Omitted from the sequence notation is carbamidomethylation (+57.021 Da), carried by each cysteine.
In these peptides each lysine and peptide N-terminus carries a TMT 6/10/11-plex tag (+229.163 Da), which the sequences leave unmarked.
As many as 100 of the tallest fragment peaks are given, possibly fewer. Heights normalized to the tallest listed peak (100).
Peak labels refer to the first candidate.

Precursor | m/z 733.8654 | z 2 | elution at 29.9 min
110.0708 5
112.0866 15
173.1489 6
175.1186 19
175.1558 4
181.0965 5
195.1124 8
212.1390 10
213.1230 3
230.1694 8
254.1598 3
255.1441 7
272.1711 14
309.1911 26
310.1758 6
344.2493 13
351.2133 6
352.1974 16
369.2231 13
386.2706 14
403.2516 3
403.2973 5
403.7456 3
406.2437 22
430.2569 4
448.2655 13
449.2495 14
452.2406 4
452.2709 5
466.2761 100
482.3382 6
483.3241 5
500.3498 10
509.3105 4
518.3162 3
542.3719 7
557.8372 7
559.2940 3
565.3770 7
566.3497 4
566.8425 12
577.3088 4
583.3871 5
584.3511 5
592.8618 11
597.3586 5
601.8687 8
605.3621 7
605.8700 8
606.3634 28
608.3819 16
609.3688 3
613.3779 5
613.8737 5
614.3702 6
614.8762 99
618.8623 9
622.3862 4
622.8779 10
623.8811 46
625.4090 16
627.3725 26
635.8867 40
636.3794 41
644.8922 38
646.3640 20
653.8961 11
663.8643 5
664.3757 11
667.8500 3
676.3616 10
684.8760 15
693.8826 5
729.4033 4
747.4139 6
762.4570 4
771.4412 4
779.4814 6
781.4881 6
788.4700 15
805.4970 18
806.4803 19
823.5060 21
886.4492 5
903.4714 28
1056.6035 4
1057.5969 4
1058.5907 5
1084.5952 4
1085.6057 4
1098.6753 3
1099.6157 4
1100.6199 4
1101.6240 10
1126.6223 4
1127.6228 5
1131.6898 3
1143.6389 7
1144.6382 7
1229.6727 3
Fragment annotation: 112.09: R-17 immonium | 175.12: y1 | 230.17: tag ion | 254.16: y2-18 | 255.14: y2-17 | 272.17: y2 | 351.21: y3-18 | 352.20: y3-17 | 369.22: y3 | 386.27: b1 | 448.27: y4-18 | 449.25: y4-17 | 452.24: b5-98^2 | 466.28: y4 | 542.37: b2 | 625.41: b3-98 | 646.36: y6-98 | 684.88: precursor-98^2 | 903.47: b5-98
Suggested sequence: RRT[+79.9663]PT[+79.9663]PPPR
Est. probability: 0.99
Modifications: phosphorylation on T3 and phosphorylation on T5
Elemental formula: C54[13C]4H102N19[15N]O20P2
Calculated mass: 1465.7159 Da
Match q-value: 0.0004
From protein: Serine/arginine repetitive matrix protein 1 (SRRM1, Q8IYB3)
Location: 570-578
Organism: Homo sapiens
Precursor neutral mass: 1465.716 Da
Stretches of unproven order: T3-T5

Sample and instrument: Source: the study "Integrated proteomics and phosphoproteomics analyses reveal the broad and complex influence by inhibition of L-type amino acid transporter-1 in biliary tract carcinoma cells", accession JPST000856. Sample: Homo sapiens. Sample conditions: strain: KKU-055; material: biliary tract cancer cells; extract: IMAC phosphopeptide enrichment. The protease here was trypsin. Instrument | Q Exactive.